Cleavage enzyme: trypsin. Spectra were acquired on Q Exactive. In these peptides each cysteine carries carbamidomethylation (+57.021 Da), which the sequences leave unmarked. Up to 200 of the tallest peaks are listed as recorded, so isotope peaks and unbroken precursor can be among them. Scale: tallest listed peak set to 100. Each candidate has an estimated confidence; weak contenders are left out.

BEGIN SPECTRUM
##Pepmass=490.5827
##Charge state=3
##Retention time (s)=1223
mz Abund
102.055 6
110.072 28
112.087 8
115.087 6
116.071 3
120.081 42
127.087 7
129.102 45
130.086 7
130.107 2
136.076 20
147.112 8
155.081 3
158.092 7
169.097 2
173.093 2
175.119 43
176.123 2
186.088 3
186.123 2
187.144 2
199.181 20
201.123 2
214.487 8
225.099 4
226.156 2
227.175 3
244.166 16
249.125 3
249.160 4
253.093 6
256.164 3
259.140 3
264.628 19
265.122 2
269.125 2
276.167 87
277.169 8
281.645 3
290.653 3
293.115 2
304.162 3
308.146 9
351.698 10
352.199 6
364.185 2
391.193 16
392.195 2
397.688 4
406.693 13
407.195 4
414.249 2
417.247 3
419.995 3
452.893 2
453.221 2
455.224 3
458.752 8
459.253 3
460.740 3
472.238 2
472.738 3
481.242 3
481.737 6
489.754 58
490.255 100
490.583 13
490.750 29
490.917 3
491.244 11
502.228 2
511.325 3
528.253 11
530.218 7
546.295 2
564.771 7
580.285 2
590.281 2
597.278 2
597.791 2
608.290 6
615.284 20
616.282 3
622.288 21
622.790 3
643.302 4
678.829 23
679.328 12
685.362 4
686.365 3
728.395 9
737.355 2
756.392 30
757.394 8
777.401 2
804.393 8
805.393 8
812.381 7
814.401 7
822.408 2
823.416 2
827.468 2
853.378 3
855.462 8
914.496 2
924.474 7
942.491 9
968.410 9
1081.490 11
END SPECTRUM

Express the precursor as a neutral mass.
1468.726 Da [(m/z − 1.00728) × 3].

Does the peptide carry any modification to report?
No, there is none to report.

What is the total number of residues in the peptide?
It contains 12 residues.

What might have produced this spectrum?
* LIDREEVSHDTR | 99%

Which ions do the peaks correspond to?
102.055  imm E
110.072  imm H
112.087  imm R-NH3
158.092  y1-NH3
175.119  y1
176.123  y1 13C
199.181  a2
225.099  internal-SH
227.175  b2
253.093  internal-HD
259.140  y2-NH3
264.628  y4++
276.167  y2
277.169  y2 13C
308.146  y5++
391.193  y3
392.195  y3 13C
490.583  precursor+++
490.917  precursor+++ 13C
528.253  y4
530.218  internal-DREE
564.771  y9++
597.278  y5-H2O
597.791  b10++
615.284  y5
616.282  y5 13C
622.288  y10++
622.790  y10++ 13C
678.829  y11++
679.328  y11++ 13C
728.395  a6
756.392  b6
757.394  b6 13C
827.468  a7
855.462  b7
914.496  a8
924.474  b8-H2O
942.491  b8

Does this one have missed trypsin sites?
1: after R4.